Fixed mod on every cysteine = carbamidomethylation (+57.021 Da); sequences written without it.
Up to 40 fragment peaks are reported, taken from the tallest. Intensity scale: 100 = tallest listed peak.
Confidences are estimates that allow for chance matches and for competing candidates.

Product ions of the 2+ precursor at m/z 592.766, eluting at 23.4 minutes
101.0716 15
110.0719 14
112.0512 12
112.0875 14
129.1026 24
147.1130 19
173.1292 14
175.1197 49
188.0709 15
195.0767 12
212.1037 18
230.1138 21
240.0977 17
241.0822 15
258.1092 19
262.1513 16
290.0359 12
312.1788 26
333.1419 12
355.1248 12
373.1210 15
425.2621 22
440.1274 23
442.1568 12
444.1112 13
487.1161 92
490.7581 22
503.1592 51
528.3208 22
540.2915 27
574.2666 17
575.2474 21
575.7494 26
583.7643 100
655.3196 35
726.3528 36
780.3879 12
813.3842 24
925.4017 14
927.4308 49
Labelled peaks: 175.1197: y1 | 312.1788: y2 | 425.2621: y3 | 540.2915: y4 | 655.3196: y5 | 726.3528: y6 | 813.3842: y7 | 927.4308: y8 | 258.1092: b2 | 240.0977: b2-18 | 241.0822: b2-17 | 355.1248: b3-17 | 442.1568: b4-17 | 101.0716: a1 | 230.1138: a2 | 583.7643: parent-18(2+) | 110.0719: immonium H | 112.0875: immonium R-17
Possible sequences:
1. QENSADDLHR, probability 99%
Modified residues: none
Molecular formula: C46H73N17O20
Monoisotopic mass: 1183.5218 Da
Bonds covered: 8 of 9
Order not fixed by the main ion series: Q1-E2

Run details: The sample was taken from Homo sapiens. Recorded for this sample: material: cells; extract: HLA class I bound peptides (immunoprecipitation); fraction: SCX fraction 1. Fragment ions were generated by HCD.